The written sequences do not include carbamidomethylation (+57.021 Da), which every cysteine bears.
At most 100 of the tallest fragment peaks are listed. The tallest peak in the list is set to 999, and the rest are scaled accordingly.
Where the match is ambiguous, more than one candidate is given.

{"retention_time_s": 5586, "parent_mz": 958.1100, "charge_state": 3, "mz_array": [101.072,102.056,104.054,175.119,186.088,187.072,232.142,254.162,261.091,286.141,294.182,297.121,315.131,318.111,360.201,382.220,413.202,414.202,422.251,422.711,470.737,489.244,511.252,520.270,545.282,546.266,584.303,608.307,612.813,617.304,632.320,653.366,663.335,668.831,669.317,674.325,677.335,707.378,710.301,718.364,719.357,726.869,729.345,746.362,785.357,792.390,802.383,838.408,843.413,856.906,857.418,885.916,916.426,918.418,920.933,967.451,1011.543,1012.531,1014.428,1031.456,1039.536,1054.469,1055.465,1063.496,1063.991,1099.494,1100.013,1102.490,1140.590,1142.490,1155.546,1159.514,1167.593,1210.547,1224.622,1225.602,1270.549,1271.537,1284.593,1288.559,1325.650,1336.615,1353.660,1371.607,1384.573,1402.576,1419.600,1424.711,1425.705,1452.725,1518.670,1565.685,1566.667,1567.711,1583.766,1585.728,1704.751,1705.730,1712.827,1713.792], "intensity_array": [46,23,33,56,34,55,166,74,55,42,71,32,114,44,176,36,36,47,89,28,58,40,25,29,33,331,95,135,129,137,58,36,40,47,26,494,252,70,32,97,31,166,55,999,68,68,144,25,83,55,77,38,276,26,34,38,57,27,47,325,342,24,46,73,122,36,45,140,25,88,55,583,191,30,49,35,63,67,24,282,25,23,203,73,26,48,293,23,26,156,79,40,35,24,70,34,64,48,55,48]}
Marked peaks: imm Q (101.072); imm E (102.056); imm M (104.054); y1+ (175.119); internal-QG (186.088); internal-GE (187.072); y2+ (232.142); b2+ (254.162); internal-ME (261.091); internal-GEV (286.141); internal-PPV (294.182); internal-QGE-H2O (297.121); internal-QGE (315.131); internal-MEG (318.111); y3+ (360.201); b3+ (382.220); b7-H2O++ (413.202); internal-VQGE (414.202); b8++ (470.737); y4+ (489.244); internal-PVQGE (511.252); b9++ (520.270); b4+ (545.282); y5+ (546.266); b10++ (584.303); internal-PPVQGE (608.307); b11++ (612.813); y6+ (617.304); b5+ (632.320); y7+ (674.325); b12++ (677.335); y14++ (710.301); a6+ (718.364); b13++ (726.869); b6+ (746.362); y8-NH3+ (785.357); b14++ (792.390); y8+ (802.383); b7+ (843.413); b15++ (856.906); y9+ (916.426); b17++ (920.933); a9+ (1011.543); y10-NH3+ (1014.428); y10+ (1031.456); b9+ (1039.536); y21++ (1063.496); y21++ iso1 (1063.991); b20++ (1099.494); y11+ (1102.490); y12-NH3+ (1142.490); y12+ (1159.514); b10+ (1167.593); b11+ (1224.622); y13-H2O+ (1270.549); y13-NH3+ (1271.537); y13+ (1288.559); b12+ (1353.660); y14-NH3+ (1402.576); y14+ (1419.600); b13+ (1452.725); y15+ (1518.670); b14+ (1583.766); y17+ (1704.751); b15+ (1712.827)
Top candidate: RPQYSNPPVQGEVMEGADNQGAGEQGR picked at isotope +1 (90%)
Modified residues: none
Molecular formula: C117H183N39O44S
Calculated mass: 2870.3002 Da
Matched intensity: 86%
From protein: Y-box-binding protein 1 (YBX1, P67809)
Location: 205-231
Organism: Homo sapiens
Precursor neutral mass: 2871.308 Da (M+1 peak)

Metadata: Origin (species): Homo sapiens. Sample details: material: cell line. Digestion of the proteins employed trypsin. MS/MS fragmentation: HCD.